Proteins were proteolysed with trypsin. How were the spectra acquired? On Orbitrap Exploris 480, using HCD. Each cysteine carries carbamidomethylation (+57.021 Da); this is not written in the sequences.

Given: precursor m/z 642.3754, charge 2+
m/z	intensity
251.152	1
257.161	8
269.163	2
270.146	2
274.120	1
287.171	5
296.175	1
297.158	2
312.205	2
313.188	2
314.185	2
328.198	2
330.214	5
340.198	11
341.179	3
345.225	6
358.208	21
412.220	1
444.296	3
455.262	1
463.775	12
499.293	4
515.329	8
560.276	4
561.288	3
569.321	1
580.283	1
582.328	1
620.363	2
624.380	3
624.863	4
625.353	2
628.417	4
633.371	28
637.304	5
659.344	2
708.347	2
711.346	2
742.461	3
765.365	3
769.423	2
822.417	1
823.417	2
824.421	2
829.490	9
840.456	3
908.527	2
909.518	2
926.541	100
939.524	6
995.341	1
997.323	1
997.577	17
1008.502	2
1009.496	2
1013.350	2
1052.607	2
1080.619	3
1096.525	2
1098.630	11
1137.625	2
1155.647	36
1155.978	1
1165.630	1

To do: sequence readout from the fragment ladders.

The neutral mass is 1282.736 Da for the 2+ precursor at m/z 642.3754.

y ladder, starting at 19.018 for water plus a proton, read from the C-terminus:
y 345.225: +326.207 = an open gap
y 444.296: +99.071 = V
y 515.329: +71.033 = A
y 628.417: +113.088 = L/I
y 742.461: +114.044 = N
y 829.490: +87.029 = S
y 926.541: +97.051 = P
y 997.577: +71.036 = A
y 1098.630: +101.053 = T
y 1155.647: +57.017 = G
The last y ion falls 128.10 short of MH+, which corresponds to K

Here is the b series, read from the N-terminus and starting from a proton (1.007):
b 287.171: +286.164 = an open gap
b 358.208: +71.037 = A
b 455.262: +97.054 = P
b 769.423: +314.161 = a gap consistent with K + W
b 840.456: +71.033 = A
b 939.524: +99.068 = V
b 1052.607: +113.083 = L/I
Last b ion to MH+ minus water: 213.13 = a gap consistent with G + R, or N + V

Partial sequence: KGTAPSNLAVL[213.13 Da]. L is written for L/I.

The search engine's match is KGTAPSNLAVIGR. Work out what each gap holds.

213.13 Da is GR, whose residues add up to 213.123.
The peptide's calculated mass is 1282.736 Da.

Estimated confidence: secure
Assigned peaks: {"269.163": "b3-H2O", "270.146": "b3-NH3", "287.171": "b3", "328.198": "y3-NH3", "330.214": "a4", "340.198": "b4-H2O", "341.179": "b4-NH3", "345.225": "y3", "358.208": "b4", "412.220": "b9-NH3²⁺", "444.296": "y4", "455.262": "b5", "463.775": "y9²⁺", "499.293": "y10²⁺", "515.329": "y5", "569.321": "y12-H2O²⁺", "582.328": "internal-PSNLAV", "628.417": "y6", "633.371": "precursor-H2O²⁺", "742.461": "y7", "769.423": "b8", "829.490": "y8", "840.456": "b9", "908.527": "y9-H2O", "909.518": "y9-NH3", "926.541": "y9", "939.524": "b10", "997.577": "y10", "1052.607": "b11", "1080.619": "y11-H2O", "1098.630": "y11", "1155.647": "y12"}